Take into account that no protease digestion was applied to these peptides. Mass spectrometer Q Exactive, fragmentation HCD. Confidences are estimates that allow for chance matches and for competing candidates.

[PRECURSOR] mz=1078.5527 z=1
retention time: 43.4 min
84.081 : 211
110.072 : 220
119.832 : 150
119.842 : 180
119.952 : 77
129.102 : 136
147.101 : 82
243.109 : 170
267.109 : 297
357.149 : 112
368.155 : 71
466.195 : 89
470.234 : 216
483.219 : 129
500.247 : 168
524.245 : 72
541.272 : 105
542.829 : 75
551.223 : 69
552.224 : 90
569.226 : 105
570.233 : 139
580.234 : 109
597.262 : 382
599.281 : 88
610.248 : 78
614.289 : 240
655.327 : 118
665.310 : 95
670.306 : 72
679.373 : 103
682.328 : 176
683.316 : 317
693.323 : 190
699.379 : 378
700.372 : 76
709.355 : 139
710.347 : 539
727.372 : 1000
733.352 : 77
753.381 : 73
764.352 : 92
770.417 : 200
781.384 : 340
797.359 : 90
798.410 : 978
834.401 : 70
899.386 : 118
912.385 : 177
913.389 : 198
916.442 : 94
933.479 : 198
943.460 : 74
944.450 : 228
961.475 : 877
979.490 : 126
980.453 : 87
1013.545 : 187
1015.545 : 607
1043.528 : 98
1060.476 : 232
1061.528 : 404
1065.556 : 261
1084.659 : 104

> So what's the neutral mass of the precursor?
1077.545 Da, where the mass equals 1 times (m/z − 1.00728).

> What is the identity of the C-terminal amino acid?
Valine [V].

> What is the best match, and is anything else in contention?
  KENQNIAYV (secure)

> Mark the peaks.
727.372 b6 | 798.410 b7 | 961.475 b8 | 710.347 b6-NH3 | 1061.528 p-NH3 | 597.262 b5-NH3 | 699.379 a6 | 781.384 b7-NH3 | 614.289 b5 | 944.450 b8-NH3 | 470.234 int(NQNI) | 84.081 K-NH3 immonium | 770.417 a7 | 933.479 a8 | 243.109 int(NQ) | 500.247 b4 | 709.355 b6-H2O | 483.219 b4-NH3 | 357.149 int(NQN) | 943.460 b8-H2O

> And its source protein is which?
WD repeat-containing protein 76 (WDR76, Q9H967), residues 25 to 33.

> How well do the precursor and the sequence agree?
By calculation the m/z is 1078.5527, which means an error of 0.0 ppm.